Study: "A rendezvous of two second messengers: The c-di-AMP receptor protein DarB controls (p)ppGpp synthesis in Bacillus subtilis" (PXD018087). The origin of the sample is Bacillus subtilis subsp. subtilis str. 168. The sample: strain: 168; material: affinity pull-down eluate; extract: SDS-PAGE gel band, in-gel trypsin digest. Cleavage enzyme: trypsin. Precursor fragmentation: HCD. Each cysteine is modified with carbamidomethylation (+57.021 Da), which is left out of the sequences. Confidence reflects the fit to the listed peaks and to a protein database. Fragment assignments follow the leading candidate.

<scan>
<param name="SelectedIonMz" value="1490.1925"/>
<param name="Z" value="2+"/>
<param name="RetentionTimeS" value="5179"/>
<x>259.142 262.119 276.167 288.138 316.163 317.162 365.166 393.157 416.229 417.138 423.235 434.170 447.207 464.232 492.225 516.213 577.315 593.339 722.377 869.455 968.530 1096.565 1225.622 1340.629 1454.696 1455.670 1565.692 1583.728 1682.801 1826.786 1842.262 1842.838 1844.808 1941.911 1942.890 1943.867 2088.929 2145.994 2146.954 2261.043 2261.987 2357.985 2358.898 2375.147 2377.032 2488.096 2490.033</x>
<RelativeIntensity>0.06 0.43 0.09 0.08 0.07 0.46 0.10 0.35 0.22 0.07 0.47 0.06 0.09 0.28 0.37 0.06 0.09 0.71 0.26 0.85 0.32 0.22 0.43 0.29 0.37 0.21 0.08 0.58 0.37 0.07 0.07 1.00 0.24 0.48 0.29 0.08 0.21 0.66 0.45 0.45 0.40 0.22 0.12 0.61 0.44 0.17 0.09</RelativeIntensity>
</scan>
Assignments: 276.17 = y(2), 423.24 = y(3), 593.34 = y(5), 722.38 = y(6), 869.46 = y(7), 968.53 = y(8), 1096.57 = y(9), 1225.62 = y(10), 1340.63 = y(11), 1454.70 = y(12), 1583.73 = y(13), 1682.80 = y(14), 1842.84 = y(15), 1941.91 = y(16), 2088.93 = y(17), 2145.99 = y(18), 2261.04 = y(19), 2488.10 = y(21), 262.12 = b(3), 393.16 = b(4), 492.23 = b(5), 259.14 = y(2)-NH3, 1565.69 = y(13)-H2O, 365.17 = a(4), 464.23 = a(5), 288.14 = internal-GMV, 434.17 = internal-NN[+0.9840]GF
Interpretation: GFGMVINN[+0.9840]GFVCVENDEQVFEGIFTR
Confidence: 85%
Could also be: none found
PTMs: deamidation on N8 | Monoisotopic mass: 2978.3579 Da | Share of listed intensity explained: 69% | Bonds covered: 20 of 25 | Source protein: Cyclic di-AMP receptor B (darB, O31698) | Protein's organism: Bacillus subtilis